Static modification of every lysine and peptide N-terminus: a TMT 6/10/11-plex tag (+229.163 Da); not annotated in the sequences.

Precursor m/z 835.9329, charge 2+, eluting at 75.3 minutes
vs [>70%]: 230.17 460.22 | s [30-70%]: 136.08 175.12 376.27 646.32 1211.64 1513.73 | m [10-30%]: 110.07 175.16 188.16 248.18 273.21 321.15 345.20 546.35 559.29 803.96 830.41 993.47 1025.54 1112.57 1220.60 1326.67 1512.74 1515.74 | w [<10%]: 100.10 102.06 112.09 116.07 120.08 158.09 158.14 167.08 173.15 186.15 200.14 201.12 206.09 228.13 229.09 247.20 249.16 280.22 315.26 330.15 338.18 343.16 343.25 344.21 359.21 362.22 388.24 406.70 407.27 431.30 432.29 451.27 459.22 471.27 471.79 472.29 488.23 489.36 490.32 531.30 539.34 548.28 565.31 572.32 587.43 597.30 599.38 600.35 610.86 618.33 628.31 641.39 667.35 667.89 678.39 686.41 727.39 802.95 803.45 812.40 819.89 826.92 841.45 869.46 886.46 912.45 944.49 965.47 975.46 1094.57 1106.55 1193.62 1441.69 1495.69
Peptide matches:
* DDVSPSYINLYR - 99%
Modified residues: only the fixed ones
Molecular formula: C72[13C]4H116N17[15N]O24
Precursor error: -0.1 ppm
Intensity explained: 60%
Cleavages seen: 10 of 11
Protein: High molecular weight rhoptry protein 2 (RhopH2, Q8I060)
Position in protein: 422-433
Termini: one end was not made by the enzyme
Assigned peaks:
112.09,immonium R-NH3
136.08,immonium Y
158.09,y1-NH3
175.12,y1
200.14,internal IN-CO
228.13,internal IN
230.17,intact tag
321.15,y2-NH3
338.18,y2
345.20,b1
451.27,y3
460.22,b2
531.30,a3
548.28,y4-NH3
559.29,b3
565.31,y4
618.33,a4
628.31,b4-H2O
646.32,b4
678.39,y5
812.40,b6-H2O
826.92,precursor-H2O^2
830.41,b6
841.45,y6
965.47,a7
975.46,b7-H2O
993.47,b7
1025.54,y8
1094.57,y9-H2O
1106.55,b8
1112.57,y9
1193.62,y10-H2O
1211.64,y10
1220.60,b9
1326.67,y11

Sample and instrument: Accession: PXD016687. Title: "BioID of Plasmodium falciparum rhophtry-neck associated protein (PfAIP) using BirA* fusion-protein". The sample analysed here came from Plasmodium falciparum. The study characterises the rhoptry protein ARO and its interacting protein AIP in Plasmodium falciparum and their role in red blood cell invasion. Proximity biotinylation (DiQ-BioID) was used: parasites expressing PfAIP-2xFKBP-GFP and a mCherry-FRB-BirA* ligase were split into rapalog-treated and untreated cultures, biotinylated proteins were enriched and compared by TMT labelling. Sample conditions: material: schizont-infected erythrocytes; genotype: PfAIP-2xFKBP-GFP with mCherry-FRB-BirA* ligase; extract: streptavidin enrichment of biotinylated proteins; method: TMT labelling, nanoLC-MS/MS Q Exactive Plus, positive DDA; mixed samples: rapalog-treated and untreated. Proteolytic enzyme: trypsin.